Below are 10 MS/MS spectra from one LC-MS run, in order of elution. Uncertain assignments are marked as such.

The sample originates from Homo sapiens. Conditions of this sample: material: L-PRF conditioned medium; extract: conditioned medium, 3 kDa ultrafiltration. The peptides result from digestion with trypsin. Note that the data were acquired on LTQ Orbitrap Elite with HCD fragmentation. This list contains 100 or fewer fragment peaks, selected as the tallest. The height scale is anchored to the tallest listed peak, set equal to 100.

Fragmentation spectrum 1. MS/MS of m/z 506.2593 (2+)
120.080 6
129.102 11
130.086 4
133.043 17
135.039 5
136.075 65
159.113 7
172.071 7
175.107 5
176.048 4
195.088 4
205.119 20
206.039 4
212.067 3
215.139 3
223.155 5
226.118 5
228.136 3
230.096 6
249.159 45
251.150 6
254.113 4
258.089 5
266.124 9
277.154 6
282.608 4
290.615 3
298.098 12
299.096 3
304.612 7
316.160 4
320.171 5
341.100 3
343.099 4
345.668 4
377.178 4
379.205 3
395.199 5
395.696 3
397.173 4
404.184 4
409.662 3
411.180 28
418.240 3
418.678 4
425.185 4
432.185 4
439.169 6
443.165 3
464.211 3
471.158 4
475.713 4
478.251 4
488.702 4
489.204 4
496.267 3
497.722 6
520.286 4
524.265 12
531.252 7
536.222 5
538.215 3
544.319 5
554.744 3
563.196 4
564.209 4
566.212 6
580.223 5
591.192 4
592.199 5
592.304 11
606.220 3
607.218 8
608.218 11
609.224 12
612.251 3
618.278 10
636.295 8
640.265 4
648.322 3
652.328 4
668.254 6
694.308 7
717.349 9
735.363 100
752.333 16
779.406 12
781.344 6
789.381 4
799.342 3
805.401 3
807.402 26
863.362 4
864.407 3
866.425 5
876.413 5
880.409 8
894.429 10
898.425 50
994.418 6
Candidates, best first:
1) LYSRTGESV (prob. 99%)
Measured neutral mass: 1010.504 Da
Order not fixed by the main ion series: S3-R4, T5-E7
Peak identities: 136.075 is immonium Y; 205.119 is y2; 249.159 is a2; 277.154 is b2; 395.199 is b7-H2O^2; 520.286 is b4; 717.349 is y7-H2O; 735.363 is y7; 779.406 is a7; 789.381 is b7-H2O; 807.402 is b7; 876.413 is b8-H2O; 880.409 is y8-H2O; 894.429 is b8; 898.425 is y8

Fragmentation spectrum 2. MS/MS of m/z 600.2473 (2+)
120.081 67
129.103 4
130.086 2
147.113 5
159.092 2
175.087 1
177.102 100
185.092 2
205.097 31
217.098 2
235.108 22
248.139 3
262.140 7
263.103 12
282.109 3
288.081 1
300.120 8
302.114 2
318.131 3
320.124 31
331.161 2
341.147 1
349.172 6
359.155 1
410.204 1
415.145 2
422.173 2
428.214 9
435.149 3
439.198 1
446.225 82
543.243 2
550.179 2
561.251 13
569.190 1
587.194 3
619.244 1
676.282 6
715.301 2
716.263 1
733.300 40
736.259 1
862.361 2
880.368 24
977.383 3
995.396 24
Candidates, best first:
1) GFDFGDDPSDK (prob. 99%)
Measured neutral mass: 1198.480 Da
Order not fixed by the main ion series: G1-F2
Peak identities: 120.081 is immonium F; 129.103 is y1-H2O; 130.086 is y1-NH3; 147.113 is y1; 177.102 is a2; 185.092 is int. PS; 205.097 is b2; 235.108 is int. FD-CO; 262.140 is y2; 263.103 is int. FD; 282.109 is int. DPS-H2O; 288.081 is int. GDD; 300.120 is int. DPS; 302.114 is b3-H2O; 320.124 is b3; 331.161 is y3-H2O; 349.172 is y3; 415.145 is int. DDPS; 428.214 is y4-H2O; 435.149 is int. DFGD; 446.225 is y4; 543.243 is y5-H2O; 561.251 is y5; 676.282 is y6; 733.300 is y7; 736.259 is b7-H2O; 862.361 is y8-H2O; 880.368 is y8; 977.383 is y9-H2O; 995.396 is y9

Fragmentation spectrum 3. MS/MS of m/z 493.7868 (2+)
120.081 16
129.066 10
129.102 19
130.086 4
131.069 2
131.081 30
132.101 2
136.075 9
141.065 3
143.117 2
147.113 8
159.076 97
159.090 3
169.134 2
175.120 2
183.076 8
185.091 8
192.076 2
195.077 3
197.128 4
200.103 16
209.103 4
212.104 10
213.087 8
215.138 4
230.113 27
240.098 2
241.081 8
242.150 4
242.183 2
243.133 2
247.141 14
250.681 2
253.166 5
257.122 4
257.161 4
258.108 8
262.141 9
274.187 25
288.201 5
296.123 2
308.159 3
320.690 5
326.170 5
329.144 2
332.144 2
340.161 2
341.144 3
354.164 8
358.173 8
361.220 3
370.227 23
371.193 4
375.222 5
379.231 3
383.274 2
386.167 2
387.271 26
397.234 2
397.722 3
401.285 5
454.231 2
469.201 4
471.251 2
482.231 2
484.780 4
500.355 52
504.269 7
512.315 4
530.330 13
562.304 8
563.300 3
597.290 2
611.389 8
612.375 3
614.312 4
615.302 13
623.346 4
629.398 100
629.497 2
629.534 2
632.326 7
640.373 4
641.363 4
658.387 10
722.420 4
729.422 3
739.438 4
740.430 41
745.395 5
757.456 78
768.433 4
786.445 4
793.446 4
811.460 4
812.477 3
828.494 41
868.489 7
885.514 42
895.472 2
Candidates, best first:
1) TGAQELLRV (prob. 99%)
Measured neutral mass: 985.559 Da
Order not fixed by the main ion series: R8-V9
Peak identities: 129.066 is int. GA; 131.081 is a2; 141.065 is b2-H2O; 159.076 is b2; 200.103 is int. AQ; 212.104 is b3-H2O; 215.138 is int. EL-CO; 230.113 is b3; 240.098 is int. QE-H2O; 243.133 is int. EL; 250.681 is y4^2; 257.122 is int. GAQ; 257.161 is y2-NH3; 258.108 is int. QE; 274.187 is y2; 329.144 is int. AQE; 340.161 is b4-H2O; 341.144 is b4-NH3; 358.173 is b4; 370.227 is y6-H2O^2; 371.193 is int. QEL; 379.231 is y6^2; 383.274 is int. LLR; 386.167 is int. GAQE; 387.271 is y3; 469.201 is b5-H2O; 484.780 is prec-H2O^2; 500.355 is y4; 512.315 is int. ELLR; 611.389 is y5-H2O; 612.375 is y5-NH3; 629.398 is y5; 739.438 is y6-H2O; 740.430 is y6-NH3; 757.456 is y6; 811.460 is y7-NH3; 828.494 is y7; 868.489 is y8-NH3; 885.514 is y8

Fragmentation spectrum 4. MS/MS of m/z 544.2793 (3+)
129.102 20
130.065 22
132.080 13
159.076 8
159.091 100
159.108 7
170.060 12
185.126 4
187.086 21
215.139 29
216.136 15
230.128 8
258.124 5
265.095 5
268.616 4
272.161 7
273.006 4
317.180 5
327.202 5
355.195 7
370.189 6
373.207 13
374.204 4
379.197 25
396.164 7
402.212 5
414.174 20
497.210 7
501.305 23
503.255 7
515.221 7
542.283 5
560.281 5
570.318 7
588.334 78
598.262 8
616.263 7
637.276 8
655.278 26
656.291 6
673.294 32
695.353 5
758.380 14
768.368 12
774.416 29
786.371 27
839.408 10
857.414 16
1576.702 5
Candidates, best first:
1) EFHTTGLAWSKTGPV (prob. 99%)
Measured neutral mass: 1629.816 Da
Order not fixed by the main ion series: E1-H3, P14-V15
Peak identities: 159.076 is int. TG; 159.091 is immonium W; 185.126 is int. LA; 215.139 is y2; 216.136 is int. SK; 230.128 is int. AW-CO; 258.124 is int. AW; 272.161 is y3; 317.180 is int. SKT; 355.195 is y4-H2O; 373.207 is y4; 374.204 is int. SKTG; 379.197 is y7-NH3^2; 396.164 is b3-H2O; 402.212 is int. WSK; 414.174 is b3; 497.210 is b4-H2O; 501.305 is y5; 515.221 is b4; 570.318 is y6-H2O; 588.334 is y6; 598.262 is b5-H2O; 616.263 is b5; 655.278 is b6-H2O; 673.294 is b6; 758.380 is a7; 768.368 is b7-H2O; 774.416 is y7; 786.371 is b7; 839.408 is b8-H2O; 857.414 is b8

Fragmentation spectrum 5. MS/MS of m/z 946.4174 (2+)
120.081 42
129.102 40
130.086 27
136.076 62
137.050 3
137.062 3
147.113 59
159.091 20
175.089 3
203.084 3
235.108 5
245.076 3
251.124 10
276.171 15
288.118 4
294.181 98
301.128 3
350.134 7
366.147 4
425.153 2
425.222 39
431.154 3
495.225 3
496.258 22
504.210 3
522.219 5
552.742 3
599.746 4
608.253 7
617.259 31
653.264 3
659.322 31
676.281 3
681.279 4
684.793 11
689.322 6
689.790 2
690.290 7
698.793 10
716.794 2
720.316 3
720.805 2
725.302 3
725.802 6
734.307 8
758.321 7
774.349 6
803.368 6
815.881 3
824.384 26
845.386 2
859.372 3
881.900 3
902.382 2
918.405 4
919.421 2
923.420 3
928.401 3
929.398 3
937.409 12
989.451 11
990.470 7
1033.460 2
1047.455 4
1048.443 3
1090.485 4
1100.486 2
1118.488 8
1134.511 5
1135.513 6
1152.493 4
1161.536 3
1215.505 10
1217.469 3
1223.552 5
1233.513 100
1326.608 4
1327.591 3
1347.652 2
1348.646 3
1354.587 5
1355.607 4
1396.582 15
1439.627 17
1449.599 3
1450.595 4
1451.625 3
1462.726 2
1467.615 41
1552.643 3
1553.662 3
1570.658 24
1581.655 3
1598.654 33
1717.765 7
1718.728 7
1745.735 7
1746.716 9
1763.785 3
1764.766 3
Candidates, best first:
1) EDWNGRTSTADYAMFK (prob. 99%)
Measured neutral mass: 1890.820 Da
Order not fixed by the main ion series: N4-R6, S8-T9
Peak identities: 120.081 is immonium F; 129.102 is y1-H2O; 130.086 is y1-NH3; 136.076 is immonium Y; 147.113 is y1; 159.091 is immonium W; 175.089 is int. AM-CO; 203.084 is int. AM; 235.108 is int. YA; 245.076 is b2; 276.171 is y2-H2O; 288.118 is int. TAD; 294.181 is y2; 301.128 is int. WN; 350.134 is int. ADY; 366.147 is int. YAM; 425.222 is y3; 431.154 is b3; 496.258 is y4; 608.253 is b11-H2O^2; 617.259 is b11^2; 659.322 is y5; 689.790 is b12-H2O^2; 698.793 is b12^2; 725.302 is b13-H2O^2; 725.802 is b13-NH3^2; 734.307 is b13^2; 758.321 is b6; 774.349 is y6; 824.384 is y14^2; 845.386 is y7; 859.372 is b7; 881.900 is y15^2; 929.398 is y8-NH3; 937.409 is prec-H2O^2; 1033.460 is y9; 1047.455 is b9; 1090.485 is a10; 1100.486 is b10-H2O; 1118.488 is b10; 1134.511 is y10; 1135.513 is y10 iso1; 1215.505 is b11-H2O; 1233.513 is b11; 1396.582 is b12; 1439.627 is a13; 1449.599 is b13-H2O; 1450.595 is b13-NH3; 1467.615 is b13; 1570.658 is a14; 1598.654 is b14; 1745.735 is b15

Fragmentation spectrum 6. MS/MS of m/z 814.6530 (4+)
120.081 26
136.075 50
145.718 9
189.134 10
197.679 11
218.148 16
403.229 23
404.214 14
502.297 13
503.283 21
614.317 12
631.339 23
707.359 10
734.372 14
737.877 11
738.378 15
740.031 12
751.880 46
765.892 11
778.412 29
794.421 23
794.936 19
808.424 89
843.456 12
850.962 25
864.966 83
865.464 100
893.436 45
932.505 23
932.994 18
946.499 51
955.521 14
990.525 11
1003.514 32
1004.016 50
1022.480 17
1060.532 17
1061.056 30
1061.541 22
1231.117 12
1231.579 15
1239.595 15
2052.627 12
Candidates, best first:
1) GIC(cam)FIRTSRPENAIIYNNNEDFQVGQ(deam)AK (prob. 65%)
2) GIC(cam)FIRTSRPENAIIYNNNEDFQ(deam)VGQAK (prob. 20%)
Measured neutral mass: 3254.583 Da
Peak identities (best match): 120.081 is immonium F; 136.075 is immonium Y; 218.148 is y2; 404.214 is y4; 503.283 is y5; 614.317 is y6-NH3; 631.339 is y6; 707.359 is b18^3; 751.880 is b13^2; 778.412 is y7; 808.424 is b14^2; 864.966 is b15^2; 865.464 is b15^2 iso1; 893.436 is y8; 946.499 is b16^2; 1003.514 is b17^2; 1004.016 is b17^2 iso1; 1022.480 is y9; 1060.532 is b18^2; 1239.595 is b21^2

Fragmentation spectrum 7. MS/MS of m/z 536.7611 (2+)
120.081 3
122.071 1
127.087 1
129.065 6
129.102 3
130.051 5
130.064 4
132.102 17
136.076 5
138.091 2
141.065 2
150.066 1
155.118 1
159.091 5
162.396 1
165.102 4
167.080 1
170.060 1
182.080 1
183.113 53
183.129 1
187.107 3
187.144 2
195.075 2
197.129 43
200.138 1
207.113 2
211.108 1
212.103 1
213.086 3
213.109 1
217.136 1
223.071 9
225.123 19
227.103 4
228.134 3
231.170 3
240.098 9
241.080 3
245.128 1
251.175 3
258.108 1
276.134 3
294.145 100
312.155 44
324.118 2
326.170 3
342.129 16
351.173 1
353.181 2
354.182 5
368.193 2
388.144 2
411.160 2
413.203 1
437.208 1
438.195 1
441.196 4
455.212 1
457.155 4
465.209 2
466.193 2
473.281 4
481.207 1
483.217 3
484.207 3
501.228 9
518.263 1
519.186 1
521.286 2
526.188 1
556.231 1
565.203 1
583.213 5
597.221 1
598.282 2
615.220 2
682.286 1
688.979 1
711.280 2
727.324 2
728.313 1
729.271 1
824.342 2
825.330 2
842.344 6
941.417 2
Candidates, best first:
1) LNGTDPEDVI (prob. 85%)
Measured neutral mass: 1071.508 Da
Order not fixed by the main ion series: L1-N2, G3-D5
Peak identities: 132.102 is y1; 200.138 is a2; 211.108 is b2-NH3; 228.134 is b2; 231.170 is y2; 368.193 is b4-H2O; 483.217 is b5-H2O; 484.207 is b5-NH3; 501.228 is b5; 598.282 is b6; 727.324 is b7; 824.342 is b8-H2O; 825.330 is b8-NH3; 842.344 is b8; 941.417 is b9

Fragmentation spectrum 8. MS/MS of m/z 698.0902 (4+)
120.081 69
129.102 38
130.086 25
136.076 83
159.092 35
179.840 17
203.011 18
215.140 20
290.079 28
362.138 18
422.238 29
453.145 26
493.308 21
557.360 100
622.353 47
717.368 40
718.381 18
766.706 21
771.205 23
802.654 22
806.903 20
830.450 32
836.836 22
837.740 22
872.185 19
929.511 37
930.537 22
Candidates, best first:
1) KANQQFLVYC(cam)EIDGSGNGWTVFQK (prob. 60%)
Measured neutral mass: 2788.332 Da
Peak identities: 120.081 is immonium F; 129.102 is y1-H2O; 130.086 is y1-NH3; 136.076 is immonium Y; 159.092 is immonium W; 290.079 is int. C(cam)E; 422.238 is y3; 453.145 is int. YC(cam)E; 622.353 is y5; 717.368 is b6; 830.450 is b7; 929.511 is b8

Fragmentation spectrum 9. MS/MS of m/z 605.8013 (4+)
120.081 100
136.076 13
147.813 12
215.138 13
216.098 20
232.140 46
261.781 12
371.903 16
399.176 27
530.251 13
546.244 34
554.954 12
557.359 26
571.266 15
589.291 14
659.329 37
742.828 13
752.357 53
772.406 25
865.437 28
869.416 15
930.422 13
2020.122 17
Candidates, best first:
1) NFHFILFNNVDGHLYELDGR (prob. 90%)
Measured neutral mass: 2419.176 Da
Order not fixed by the main ion series: N1-H3, F7-H13, E16-D18, G19-R20
Peak identities: 120.081 is immonium F; 136.076 is immonium Y; 232.140 is y2; 399.176 is b3; 546.244 is b4; 589.291 is y5; 659.329 is b5; 752.357 is y6; 772.406 is b6; 865.437 is y7

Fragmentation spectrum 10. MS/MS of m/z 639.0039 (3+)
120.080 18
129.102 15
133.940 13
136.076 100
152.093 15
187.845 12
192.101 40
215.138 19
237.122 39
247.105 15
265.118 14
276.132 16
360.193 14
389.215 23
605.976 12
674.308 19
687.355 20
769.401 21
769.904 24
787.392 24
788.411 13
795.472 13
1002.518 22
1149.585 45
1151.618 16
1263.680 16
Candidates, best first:
1) YTLFQIFSKIDRPEAS (prob. 90%)
Measured neutral mass: 1913.990 Da
Order not fixed by the main ion series: Y1-T2, F4-I6, S8-K9, D11-S16
Peak identities: 120.080 is immonium F; 136.076 is immonium Y; 215.138 is int. TL; 237.122 is a2; 247.105 is b2-H2O; 265.118 is b2; 276.132 is int. FQ; 360.193 is b3-H2O; 389.215 is int. LFQ; 674.308 is y6; 687.355 is y12-NH3^2; 769.401 is y13^2; 769.904 is y13^2 iso1; 787.392 is y7; 1002.518 is y9; 1149.585 is y10